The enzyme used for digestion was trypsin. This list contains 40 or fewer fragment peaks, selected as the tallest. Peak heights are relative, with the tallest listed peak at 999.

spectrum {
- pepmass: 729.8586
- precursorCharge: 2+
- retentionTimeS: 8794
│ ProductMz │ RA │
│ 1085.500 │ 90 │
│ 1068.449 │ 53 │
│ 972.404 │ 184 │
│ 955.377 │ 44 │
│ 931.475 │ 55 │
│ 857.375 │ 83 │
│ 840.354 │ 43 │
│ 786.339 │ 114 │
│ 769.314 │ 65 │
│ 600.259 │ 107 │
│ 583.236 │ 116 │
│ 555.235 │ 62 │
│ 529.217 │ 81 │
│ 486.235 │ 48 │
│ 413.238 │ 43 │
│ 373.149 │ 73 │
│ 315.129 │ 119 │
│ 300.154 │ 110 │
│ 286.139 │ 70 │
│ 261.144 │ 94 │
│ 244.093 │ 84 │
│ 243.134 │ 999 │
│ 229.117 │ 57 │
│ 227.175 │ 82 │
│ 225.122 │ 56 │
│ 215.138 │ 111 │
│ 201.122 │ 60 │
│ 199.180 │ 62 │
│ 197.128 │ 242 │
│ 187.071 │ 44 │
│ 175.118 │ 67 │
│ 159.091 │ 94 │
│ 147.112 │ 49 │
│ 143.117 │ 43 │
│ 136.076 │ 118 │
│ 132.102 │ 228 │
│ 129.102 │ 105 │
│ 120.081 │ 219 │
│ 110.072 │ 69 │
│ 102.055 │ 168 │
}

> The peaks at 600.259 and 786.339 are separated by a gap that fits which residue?
Gap of 186.080 observed, consistent with residue mass 186.079 for tryptophan (W).

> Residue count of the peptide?
Residue count: 13.

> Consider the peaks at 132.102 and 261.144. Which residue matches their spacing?
For a gap of 129.042, the match is glutamate (E), with residue mass 129.043.

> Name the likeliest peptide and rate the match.
DGLNEAWADLLEL 0.99

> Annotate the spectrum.
102.055 E immonium, 132.102 y1, 159.091 W immonium, 187.071 internal AD, 199.180 internal LL-CO, 201.122 internal DL-CO, 227.175 internal LL, 229.117 internal DL, 243.134 y2-H2O, 244.093 internal NE, 261.144 y2, 286.139 b3, 300.154 internal ADL, 315.129 internal NEA, 373.149 internal WAD, 413.238 internal ADLL, 486.235 internal WADL, 529.217 b5, 583.236 b6-NH3, 600.259 b6, 769.314 b7-NH3, 786.339 b7, 840.354 b8-NH3, 857.375 b8, 955.377 b9-NH3, 972.404 b9, 1068.449 b10-NH3

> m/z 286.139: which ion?
Assignment for m/z 286.139: b3, i.e. the first 3 residues (DGL), charge 1+.

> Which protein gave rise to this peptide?
Spectrin beta chain, non-erythrocytic 1 (Sptbn1, Q62261), residues 1781 to 1793.